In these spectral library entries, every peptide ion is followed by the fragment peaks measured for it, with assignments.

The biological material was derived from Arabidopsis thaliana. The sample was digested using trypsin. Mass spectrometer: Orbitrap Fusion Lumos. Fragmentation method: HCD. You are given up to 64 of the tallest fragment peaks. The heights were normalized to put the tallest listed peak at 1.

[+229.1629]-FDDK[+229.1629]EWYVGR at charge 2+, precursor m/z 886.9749
156.123 / 0.06
157.132 / 0.07
159.133 / 0.07
175.119 / 0.27 y1
175.156 / 0.07
178.312 / 0.44
186.153 / 0.06
230.170 / 0.67 tag ion
232.140 / 0.10 y2
301.207 / 0.13
314.182 / 0.06 y3-NH3
331.208 / 0.08 y3
349.243 / 0.08 a1
376.276 / 0.17
377.238 / 0.14 b1
487.287 / 0.10
492.266 / 0.33 b2
494.273 / 0.15 y4
539.339 / 0.16
547.300 / 0.12 b5++
583.830 / 0.69 y7++
607.293 / 0.58 b3
626.343 / 0.13
640.339 / 0.17 b6++
641.344 / 0.54 y8++
653.382 / 0.14
680.352 / 0.45 y5
688.367 / 0.09
698.859 / 0.07 y9++
707.876 / 0.14
721.872 / 0.37 b7++
729.413 / 0.09
771.405 / 0.25 b8++
787.367 / 0.07
799.912 / 0.12 b9++
808.418 / 0.18
808.919 / 0.27
856.959 / 0.30
869.451 / 0.06
877.967 / 0.49 parent-H2O++
878.461 / 0.87 parent-NH3++
964.551 / 0.08 b4
1009.530 / 0.07
1010.537 / 0.11
1065.602 / 0.11 a5
1093.592 / 0.24 b5
1121.552 / 0.08
1149.630 / 0.06 y7-NH3
1166.653 / 0.64 y7
1251.681 / 0.07 a6
1279.673 / 0.10 b6
1281.680 / 0.35 y8
1396.703 / 0.19 y9
1414.733 / 0.06 a7
1441.690 / 0.07
1442.727 / 0.10 b7
1459.708 / 0.07
1541.804 / 0.07 b8
1543.772 / 0.22
1597.791 / 0.19
1598.797 / 0.29
1600.797 / 0.17
1614.812 / 0.46
1615.814 / 1.00
Probability correct: 99%

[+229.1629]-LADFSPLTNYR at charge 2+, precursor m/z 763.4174
120.081 / 0.11 imm F
136.076 / 0.07 imm Y
158.092 / 0.06 y1-NH3
175.119 / 0.24 y1
175.156 / 0.03
178.311 / 0.20
188.160 / 0.04
230.170 / 0.61 tag ion
250.119 / 0.03
294.182 / 0.08 PLT-H2O internal
312.192 / 0.04 PLT internal
315.260 / 0.24 a1
321.156 / 0.13 y2-NH3
338.183 / 0.08 y2
343.255 / 0.36 b1
373.208 / 0.06
382.213 / 0.04 y6++
414.292 / 0.17 b2
418.171 / 0.03
421.734 / 0.03
426.234 / 0.04 PLTN internal
435.199 / 0.11 y3-NH3
446.245 / 0.05
452.225 / 0.05 y3
457.335 / 0.04
529.319 / 0.80 b3
536.247 / 0.05 y4-NH3
553.274 / 0.06 y4
559.330 / 0.04
560.333 / 0.04
589.300 / 0.03 PLTNY internal
648.393 / 0.06 a4
672.414 / 0.07
676.388 / 0.21 b4
697.407 / 0.04
729.358 / 0.03
735.425 / 0.06
741.403 / 0.08
744.403 / 0.06
745.407 / 0.27 b5-H2O
746.394 / 0.13
748.410 / 0.06
754.410 / 0.16 parent-H2O++
820.487 / 0.04
821.487 / 0.05
850.443 / 0.14 y7
945.563 / 0.07 a7
968.559 / 0.04
973.557 / 0.16 b7
997.511 / 1.00 y8
1056.596 / 0.07 b8-H2O
1071.545 / 0.04
1074.601 / 0.07 b8
1095.515 / 0.04 y9-NH3
1112.537 / 0.24 y9
1166.544 / 0.04 y10-NH3
1183.575 / 0.52 y10
1188.647 / 0.10 b9
1296.659 / 0.19
1350.675 / 0.10
1351.680 / 0.11
1353.682 / 0.08
1367.696 / 0.29
1368.696 / 0.63
Probability correct: 99%

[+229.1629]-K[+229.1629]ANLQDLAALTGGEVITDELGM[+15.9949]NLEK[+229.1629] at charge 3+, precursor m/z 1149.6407
178.313 / 0.18
230.170 / 0.17 tag ion
345.140 / 0.06 TGGE internal
376.276 / 0.27 y1
386.757 / 0.05 b3++
429.301 / 0.04
505.319 / 0.20 y2
507.329 / 0.11 b5++
564.342 / 0.05
564.843 / 1.00 b6++
587.429 / 0.08 b1
607.387 / 0.05
618.403 / 0.10 y3
621.385 / 0.52 b7++
642.906 / 0.05
648.395 / 0.04 b8-NH3++
656.402 / 0.05
656.904 / 0.88 b8++
678.424 / 0.04
678.926 / 0.04
691.921 / 0.06
692.422 / 0.98 b9++
732.446 / 0.15 y4
748.964 / 0.27 b10++
749.466 / 0.28 b10++ M+1
772.508 / 0.07 b3
790.483 / 0.08 b11-H2O++
799.489 / 0.12 b11++
815.483 / 0.06 y5-CH4SO
818.992 / 0.05 b12-H2O++
819.495 / 0.06 b12-H2O++ M+1
828.500 / 0.04
856.510 / 0.15 b13++
857.600 / 0.04 a4
872.504 / 0.29 y6-CH4SO
885.593 / 0.07 b4
907.033 / 0.05
912.524 / 0.05 b14-NH3++
921.031 / 0.23 b14++
921.533 / 0.30 b14++ M+1
936.501 / 0.18 y6
970.565 / 0.11 b15++
971.066 / 0.16 b15++ M+1
985.587 / 0.11 y7-CH4SO
1013.647 / 0.08 b5
1027.609 / 0.05
1049.588 / 0.05 y7
1114.632 / 0.08 y8-CH4SO
1128.677 / 0.25 b6
1135.644 / 0.04
1178.631 / 0.05 y8
1229.660 / 0.09 y9-CH4SO
1241.762 / 0.11 b7
1293.652 / 0.06 y9
1312.800 / 0.15 b8
1330.705 / 0.15 y10-CH4SO
1331.707 / 0.16 y10-CH4SO M+1
1383.834 / 0.17 b9
1394.703 / 0.09 y10
1395.706 / 0.10 y10 M+1
1443.794 / 0.08 y11-CH4SO
1444.797 / 0.10 y11-CH4SO M+1
1496.926 / 0.08 b10
1507.788 / 0.05 y11
Probability correct: 99%